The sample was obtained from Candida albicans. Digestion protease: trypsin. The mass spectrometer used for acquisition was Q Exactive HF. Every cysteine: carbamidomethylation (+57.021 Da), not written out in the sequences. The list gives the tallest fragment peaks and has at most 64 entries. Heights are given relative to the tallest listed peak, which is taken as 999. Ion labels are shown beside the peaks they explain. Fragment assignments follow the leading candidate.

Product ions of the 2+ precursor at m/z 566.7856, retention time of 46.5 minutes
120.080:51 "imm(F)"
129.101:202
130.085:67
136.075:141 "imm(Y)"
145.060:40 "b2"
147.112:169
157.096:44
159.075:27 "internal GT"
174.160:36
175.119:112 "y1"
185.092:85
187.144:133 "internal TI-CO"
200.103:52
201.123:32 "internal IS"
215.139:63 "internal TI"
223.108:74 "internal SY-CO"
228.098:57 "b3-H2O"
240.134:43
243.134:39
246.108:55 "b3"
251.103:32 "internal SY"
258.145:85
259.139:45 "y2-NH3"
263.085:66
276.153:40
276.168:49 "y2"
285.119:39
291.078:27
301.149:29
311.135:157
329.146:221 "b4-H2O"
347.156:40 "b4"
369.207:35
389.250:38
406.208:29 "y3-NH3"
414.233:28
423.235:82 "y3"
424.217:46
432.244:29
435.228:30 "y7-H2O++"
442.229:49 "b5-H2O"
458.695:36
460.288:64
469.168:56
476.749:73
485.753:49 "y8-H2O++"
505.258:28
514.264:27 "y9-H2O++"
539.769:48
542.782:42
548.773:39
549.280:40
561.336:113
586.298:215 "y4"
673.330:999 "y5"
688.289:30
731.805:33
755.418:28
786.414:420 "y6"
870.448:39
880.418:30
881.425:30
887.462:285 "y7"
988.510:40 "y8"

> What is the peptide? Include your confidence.
SGTTISYFTR - firm

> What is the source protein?
Secreted aspartic protease 5 (SAP5, P43094), residues 295 to 304.

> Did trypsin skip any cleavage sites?
No site was missed.

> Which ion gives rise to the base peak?
m/z 673.330: y5, the last 5 residues (SYFTR), charge 1+.